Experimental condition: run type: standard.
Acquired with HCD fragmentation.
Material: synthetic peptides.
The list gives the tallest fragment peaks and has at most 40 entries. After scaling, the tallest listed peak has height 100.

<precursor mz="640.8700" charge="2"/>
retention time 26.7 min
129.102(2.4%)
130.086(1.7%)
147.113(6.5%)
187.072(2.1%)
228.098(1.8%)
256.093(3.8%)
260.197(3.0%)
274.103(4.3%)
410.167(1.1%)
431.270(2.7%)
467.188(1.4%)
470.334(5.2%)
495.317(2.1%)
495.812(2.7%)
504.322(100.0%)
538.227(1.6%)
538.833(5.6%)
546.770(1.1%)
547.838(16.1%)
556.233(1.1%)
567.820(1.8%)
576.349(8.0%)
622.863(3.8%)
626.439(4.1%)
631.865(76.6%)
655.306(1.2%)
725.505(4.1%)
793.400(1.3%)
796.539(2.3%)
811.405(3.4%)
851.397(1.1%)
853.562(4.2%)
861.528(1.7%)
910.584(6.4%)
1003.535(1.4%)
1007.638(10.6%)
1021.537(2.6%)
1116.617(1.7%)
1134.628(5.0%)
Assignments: 129.102 y1-H2O, 130.086 y1-NH3, 147.113 y1, 187.072 b2, 256.093 b3-H2O, 260.197 y2, 274.103 b3, 410.167 b5-H2O, 467.188 b6-H2O, 470.334 y4, 495.812 y10-NH3++, 504.322 y10++, 538.227 b7-H2O, 538.833 y11-H2O++, 547.838 y11++, 556.233 b7, 567.820 b12++, 576.349 y12++, 626.439 y5, 631.865 p-H2O++, 655.306 b8, 725.505 y6, 793.400 b9-H2O, 796.539 y7, 811.405 b9, 853.562 y8, 910.584 y9, 1003.535 b11-H2O, 1007.638 y10, 1021.537 b11, 1116.617 b12-H2O, 1134.628 b12
Possible peptides:
  EGSPGGAVRPLLK, 99%
Mass error: +0.5 ppm; Observed mass: 1279.725 Da; Stretches of unproven order: P10-L11